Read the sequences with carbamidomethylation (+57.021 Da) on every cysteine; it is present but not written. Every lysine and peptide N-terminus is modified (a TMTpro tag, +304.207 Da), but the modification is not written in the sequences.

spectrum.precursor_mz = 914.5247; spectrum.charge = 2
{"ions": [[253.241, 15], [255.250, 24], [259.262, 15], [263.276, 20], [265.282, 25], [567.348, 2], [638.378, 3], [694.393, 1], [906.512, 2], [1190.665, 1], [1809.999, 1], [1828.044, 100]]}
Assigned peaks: 694.393: y3 +DQK, 1190.665: y8, 567.348: b2 +YV, 638.378: b3 +A, 1828.044: p
Top hit: YVAPTANLDQK
Certainty: 0.80
Competing matches: none close
Observed mass: 1827.035 Da

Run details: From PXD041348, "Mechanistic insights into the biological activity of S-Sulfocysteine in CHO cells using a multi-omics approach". Sample from Cricetulus griseus. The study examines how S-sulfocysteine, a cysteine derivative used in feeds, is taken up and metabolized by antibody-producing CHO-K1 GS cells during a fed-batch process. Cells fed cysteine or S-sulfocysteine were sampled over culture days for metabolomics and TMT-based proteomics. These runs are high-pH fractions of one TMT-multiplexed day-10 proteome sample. Sample conditions: run type: fraction series; strain: CHO-K1 GS; material: cells; extract: tryptic peptides, high pH reversed-phase fraction; fraction: fraction 3. The enzyme used for digestion was trypsin. Spectra from timsTOF Pro.